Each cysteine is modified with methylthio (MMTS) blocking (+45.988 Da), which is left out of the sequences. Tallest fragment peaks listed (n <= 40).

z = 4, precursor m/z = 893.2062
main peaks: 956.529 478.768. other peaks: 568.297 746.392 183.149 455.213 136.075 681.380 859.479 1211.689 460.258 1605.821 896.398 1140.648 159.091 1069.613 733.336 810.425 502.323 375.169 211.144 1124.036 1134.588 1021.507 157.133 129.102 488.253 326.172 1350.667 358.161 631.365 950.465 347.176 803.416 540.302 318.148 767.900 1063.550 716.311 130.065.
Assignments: y1-H2O at 129.102, imm(Y) at 136.075, internal-LP-CO at 183.149, internal-LP at 211.144, b3 at 318.148, internal-PID at 326.172, a4 at 347.176, internal-IDE at 358.161, b4 at 375.169, internal-PIDE at 455.213, a5 at 460.258, y8(2+) at 478.768, b5 at 488.253, y4 at 502.323, internal-PIDEL at 568.297, y5 at 631.365, internal-PIDELI at 681.380, b7-NH3 at 716.311, b7 at 733.336, y6 at 746.392, y7 at 859.479, b8 at 896.398, y8 at 956.529, y9 at 1069.613, y10 at 1140.648, y11 at 1211.689
What it could be:
1. LGM(+15.99)GINMYPSSSLLGQHKDEAIAALPIDELIEK (highly likely)
Precursor mass error: -5.6 ppm
Cleavages seen: 13 of 32
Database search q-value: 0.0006
Precursor neutral mass: 3568.796 Da
Residues whose order the peaks leave open: L1-M3, N6-M7, P9-I22, L30-K33

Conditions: In terms of species, the sample is from Marchantia polymorpha. enzyme=trypsin. Fragmentation was carried out by HCD, with Orbitrap Exploris 480 as the instrument.